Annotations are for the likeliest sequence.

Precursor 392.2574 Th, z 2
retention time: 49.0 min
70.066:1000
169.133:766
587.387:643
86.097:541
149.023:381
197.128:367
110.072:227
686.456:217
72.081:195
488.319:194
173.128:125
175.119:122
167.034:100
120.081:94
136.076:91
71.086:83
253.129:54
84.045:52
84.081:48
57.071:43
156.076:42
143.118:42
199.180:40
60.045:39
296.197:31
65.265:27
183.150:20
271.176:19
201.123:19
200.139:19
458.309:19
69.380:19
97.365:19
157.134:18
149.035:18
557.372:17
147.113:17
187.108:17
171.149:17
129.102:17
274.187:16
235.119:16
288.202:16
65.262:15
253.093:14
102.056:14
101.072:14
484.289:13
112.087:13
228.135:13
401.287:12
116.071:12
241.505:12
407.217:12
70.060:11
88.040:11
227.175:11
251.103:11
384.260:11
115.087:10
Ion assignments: {"y1 +R": 175.119, "y2 +L": 288.202, "y3 +L": 401.287, "y4 +S": 488.319, "y5 +V": 587.387, "y6 +V": 686.456, "b2 +PV": 197.128, "b3 +V": 296.197, "y2-NH3": 271.176, "y3-NH3": 384.260, "a2": 169.133, "SL-CO internal": 173.128, "VS internal": 187.108, "LL-CO internal": 199.180, "SL internal": 201.123, "LL internal": 227.175, "immonium S": 60.045, "immonium P": 70.066, "immonium V": 72.081, "immonium L/I": 86.097, "immonium R-NH3": 112.087}
Rank 1: PVVSLLR
Confidence: 0.99
Calculated monoisotopic mass: 782.5014 Da; Precursor mass error: -1.5 ppm; Bonds covered: 6 of 6; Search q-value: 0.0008; Protein match: Aminopeptidase N (Pden_4053, A1B9C5); Position in protein: 508-514; Organism: Paracoccus denitrificans

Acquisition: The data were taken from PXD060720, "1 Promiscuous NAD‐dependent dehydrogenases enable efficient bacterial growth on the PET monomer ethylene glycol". The sample was prepared from Paracoccus denitrificans SD1. The study asks which enzymes let Paracoccus denitrificans grow on the PET monomer ethylene glycol. Label-free whole-cell proteomics compared cells grown on ethylene glycol with cells grown on glyoxylate, and also profiled laboratory-evolved strains grown on ethylene glycol. Sample conditions: material: cells. Digestion protease: trypsin. Spectra from Orbitrap Exploris 480, fragmentation method HCD.